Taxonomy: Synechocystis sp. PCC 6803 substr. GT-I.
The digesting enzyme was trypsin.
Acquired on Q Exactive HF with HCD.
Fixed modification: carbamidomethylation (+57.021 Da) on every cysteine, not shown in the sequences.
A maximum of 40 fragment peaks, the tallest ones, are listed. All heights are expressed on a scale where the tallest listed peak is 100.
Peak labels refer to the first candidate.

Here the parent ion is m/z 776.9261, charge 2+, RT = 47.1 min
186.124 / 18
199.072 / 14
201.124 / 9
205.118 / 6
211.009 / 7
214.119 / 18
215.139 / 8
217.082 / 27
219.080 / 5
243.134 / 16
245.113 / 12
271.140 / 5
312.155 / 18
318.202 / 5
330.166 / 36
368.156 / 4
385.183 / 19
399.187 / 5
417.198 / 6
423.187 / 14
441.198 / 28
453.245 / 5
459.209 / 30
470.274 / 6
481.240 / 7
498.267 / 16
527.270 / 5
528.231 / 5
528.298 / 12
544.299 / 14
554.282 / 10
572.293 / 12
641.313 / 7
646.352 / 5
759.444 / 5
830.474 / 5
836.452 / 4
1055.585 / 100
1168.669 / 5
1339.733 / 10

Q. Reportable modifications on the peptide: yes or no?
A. Negative.

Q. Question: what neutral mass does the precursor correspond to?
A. Take the m/z, subtract 1.00728, multiply what remains by 2, and you get 1551.838 Da.

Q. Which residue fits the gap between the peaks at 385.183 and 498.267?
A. The interval measures 113.084 and matches leucine or isoleucine (L/I), residue mass 113.084.

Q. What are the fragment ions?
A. {"646.352": "y5", "759.444": "y6", "830.474": "y7", "1055.585": "y9", "528.298": "y9^2", "1168.669": "y10", "1339.733": "y12", "214.119": "b2", "271.140": "b3", "385.183": "b4", "498.267": "b5", "368.156": "b4-17", "481.240": "b5-17", "186.124": "a2", "470.274": "a5", "215.139": "int. LT", "243.134": "int. EL", "453.245": "int. NIPQ"}

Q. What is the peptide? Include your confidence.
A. NVGNIPQALTELQR
How sure: confident, 99%

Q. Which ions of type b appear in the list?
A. b2, b3, b4 and b5.